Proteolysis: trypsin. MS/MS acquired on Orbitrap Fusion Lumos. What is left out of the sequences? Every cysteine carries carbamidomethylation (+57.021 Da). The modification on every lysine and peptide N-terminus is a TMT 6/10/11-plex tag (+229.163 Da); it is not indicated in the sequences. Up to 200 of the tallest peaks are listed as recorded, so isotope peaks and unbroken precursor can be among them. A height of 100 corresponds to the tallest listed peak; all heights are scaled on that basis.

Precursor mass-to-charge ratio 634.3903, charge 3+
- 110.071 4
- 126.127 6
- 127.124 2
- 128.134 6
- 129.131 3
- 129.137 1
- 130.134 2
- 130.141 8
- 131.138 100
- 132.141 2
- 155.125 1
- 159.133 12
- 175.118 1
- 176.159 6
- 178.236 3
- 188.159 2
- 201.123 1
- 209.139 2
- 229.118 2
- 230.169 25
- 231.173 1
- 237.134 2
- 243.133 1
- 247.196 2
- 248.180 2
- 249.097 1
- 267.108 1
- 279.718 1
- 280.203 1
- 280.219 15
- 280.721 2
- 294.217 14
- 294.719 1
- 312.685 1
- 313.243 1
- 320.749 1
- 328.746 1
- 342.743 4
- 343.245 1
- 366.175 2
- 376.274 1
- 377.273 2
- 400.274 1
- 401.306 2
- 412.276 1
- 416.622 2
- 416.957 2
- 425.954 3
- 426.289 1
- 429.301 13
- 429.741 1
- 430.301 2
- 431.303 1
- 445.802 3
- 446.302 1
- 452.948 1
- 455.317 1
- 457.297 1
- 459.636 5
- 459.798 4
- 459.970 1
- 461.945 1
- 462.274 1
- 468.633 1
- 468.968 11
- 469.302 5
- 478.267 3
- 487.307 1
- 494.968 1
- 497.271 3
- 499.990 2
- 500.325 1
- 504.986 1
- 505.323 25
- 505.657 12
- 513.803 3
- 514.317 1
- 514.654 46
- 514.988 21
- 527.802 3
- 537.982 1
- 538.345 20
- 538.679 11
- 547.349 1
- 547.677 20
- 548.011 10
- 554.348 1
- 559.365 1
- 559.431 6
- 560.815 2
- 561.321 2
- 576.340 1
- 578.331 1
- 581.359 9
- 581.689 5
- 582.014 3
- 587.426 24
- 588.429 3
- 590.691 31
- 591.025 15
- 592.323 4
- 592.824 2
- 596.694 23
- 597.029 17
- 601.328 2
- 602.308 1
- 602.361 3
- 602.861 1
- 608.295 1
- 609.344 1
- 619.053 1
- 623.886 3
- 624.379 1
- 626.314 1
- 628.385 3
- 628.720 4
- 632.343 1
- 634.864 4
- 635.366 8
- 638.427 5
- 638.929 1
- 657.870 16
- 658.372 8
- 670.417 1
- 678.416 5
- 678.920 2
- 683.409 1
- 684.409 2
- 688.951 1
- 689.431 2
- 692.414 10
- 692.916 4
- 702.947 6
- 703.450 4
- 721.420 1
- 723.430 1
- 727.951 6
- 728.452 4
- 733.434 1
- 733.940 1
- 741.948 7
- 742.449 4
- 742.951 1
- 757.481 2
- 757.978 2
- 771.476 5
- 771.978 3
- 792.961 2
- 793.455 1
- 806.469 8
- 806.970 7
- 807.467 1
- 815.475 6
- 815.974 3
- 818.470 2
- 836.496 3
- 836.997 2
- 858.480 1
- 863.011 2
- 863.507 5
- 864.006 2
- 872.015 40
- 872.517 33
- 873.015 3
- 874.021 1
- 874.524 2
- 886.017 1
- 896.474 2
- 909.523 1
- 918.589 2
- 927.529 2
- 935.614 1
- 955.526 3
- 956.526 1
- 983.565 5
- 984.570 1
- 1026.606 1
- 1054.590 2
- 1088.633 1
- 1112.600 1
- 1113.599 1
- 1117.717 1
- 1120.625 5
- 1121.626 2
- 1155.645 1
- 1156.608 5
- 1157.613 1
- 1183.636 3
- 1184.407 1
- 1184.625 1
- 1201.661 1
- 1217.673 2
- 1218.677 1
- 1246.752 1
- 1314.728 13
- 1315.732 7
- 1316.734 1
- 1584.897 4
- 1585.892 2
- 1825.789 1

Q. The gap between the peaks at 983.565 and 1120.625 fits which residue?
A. A residue mass of 137.059, that of histidine (H), matches the observed gap of 137.060.

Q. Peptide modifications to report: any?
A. Negative.

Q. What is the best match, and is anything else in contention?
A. KPPHKEHVEL
Probability correct: 99%

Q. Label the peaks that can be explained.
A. H immonium 110.071; reporter ion 126.127; reporter ion 127.124; reporter ion 128.134; reporter ion 129.131; reporter ion 129.137; reporter ion 130.134; reporter ion 130.141; reporter ion 131.138; reporter ion M+1 132.141; intact tag 230.169; intact tag M+1 231.173; y2-H2O+ 243.133; b1++ 294.217; b1++ M+1 294.719; b2++ 342.743; b2++ M+1 343.245; int EHV 366.175; b4++ 459.798; y4+ 497.271; a1+ 559.431; y7++ 560.815; y7++ M+1 561.321; b1+ 587.426; b1+ M+1 588.429; y8++ 609.344; y5+ 626.314; parent-H2O+++ 628.385; parent-H2O+++ M+1 628.720; b5++ 638.427; b5++ M+1 638.929; y9++ 657.870; y9++ M+1 658.372; int PPHK 689.431; b6++ 702.947; b6++ M+1 703.450; int PHKE 721.420; int KEHV 723.430; b7++ 771.476; b7++ M+1 771.978; int PPHKE 818.470; int PHKEH 858.480; b4+ 918.589; int PPHKEH 955.526; int PPHKEH M+1 956.526; y6+ 983.565; y6+ M+1 984.570; y7+ 1120.625; y7+ M+1 1121.626; y8+ 1217.673; y8+ M+1 1218.677; y9+ 1314.728; y9+ M+1 1315.732; y9+ M+2 1316.734

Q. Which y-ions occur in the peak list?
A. y4, y5, y6, y7, y8 and y9.

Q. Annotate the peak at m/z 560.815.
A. m/z 560.815 = y7++; the last 7 residues (HKEHVEL), charge 2+.

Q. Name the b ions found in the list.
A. b1, b2, b4, b5, b6 and b7.